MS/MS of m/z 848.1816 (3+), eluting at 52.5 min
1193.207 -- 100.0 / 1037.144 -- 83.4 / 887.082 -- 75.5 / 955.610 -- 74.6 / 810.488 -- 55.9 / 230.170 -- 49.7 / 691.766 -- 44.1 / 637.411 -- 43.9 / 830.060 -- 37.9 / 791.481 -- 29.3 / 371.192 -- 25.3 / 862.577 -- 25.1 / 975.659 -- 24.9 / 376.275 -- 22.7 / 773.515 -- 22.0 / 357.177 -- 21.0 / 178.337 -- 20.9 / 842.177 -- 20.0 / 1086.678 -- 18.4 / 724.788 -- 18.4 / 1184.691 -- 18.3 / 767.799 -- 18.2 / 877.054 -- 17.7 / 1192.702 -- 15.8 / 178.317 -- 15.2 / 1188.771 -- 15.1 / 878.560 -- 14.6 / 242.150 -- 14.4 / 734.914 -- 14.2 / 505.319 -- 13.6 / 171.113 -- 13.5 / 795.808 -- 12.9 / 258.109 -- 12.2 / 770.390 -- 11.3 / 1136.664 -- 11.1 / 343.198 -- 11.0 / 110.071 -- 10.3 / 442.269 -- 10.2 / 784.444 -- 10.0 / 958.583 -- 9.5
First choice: IGAEVYHNLK[TMT6plex]NVIK[TMT6plex]EK[TMT6plex]
Probability: 99%
Elemental formula: C108[13C]12H199N26[15N]3O30; Monoisotopic mass: 2541.5251 Da; Error: -0.8 ppm; Explained intensity: 67%; Backbone bonds with an ion: 15 of 15; Protein: Alpha-enolase (ENO1, P06733); Protein positions: 184-199; Taxon: Homo sapiens; Measured neutral mass: 2541.523 Da; Residues whose order the peaks leave open: none
Interpreted peaks:
ion	m/z
y1	376.275
y2	505.319
y3	862.577
y4	975.659
y6	1188.771
y7²⁺	773.515
y8²⁺	830.060
y9²⁺	887.082
y10²⁺	955.610
y11²⁺	1037.144
y12²⁺	1086.678
y13³⁺	767.799
y14³⁺	791.481
y15³⁺	810.488
b2	171.113
b3	242.150
b4	371.192
b7	770.390
b11²⁺	734.914
b12²⁺	784.444
a4	343.198
prec-H2O³⁺	842.177
internal GAE	258.109
internal GAEV	357.177
imm. H	110.071
whole tag	230.170

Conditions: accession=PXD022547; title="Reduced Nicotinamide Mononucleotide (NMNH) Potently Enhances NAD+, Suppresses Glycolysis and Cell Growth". organism=Homo sapiens. Proteins extracted in 8 M urea, reduced, alkylated, trypsin digested 14 h, TMT sixplex labelled, pooled, desalted, HPLC fractionated; nano-LC-MS/MS on Orbitrap Fusion Lumos in data-dependent acquisition. Experimental condition: material: cultured cells. Digest: trypsin. Instrument used: Orbitrap Fusion Lumos. Fragmentation used: HCD.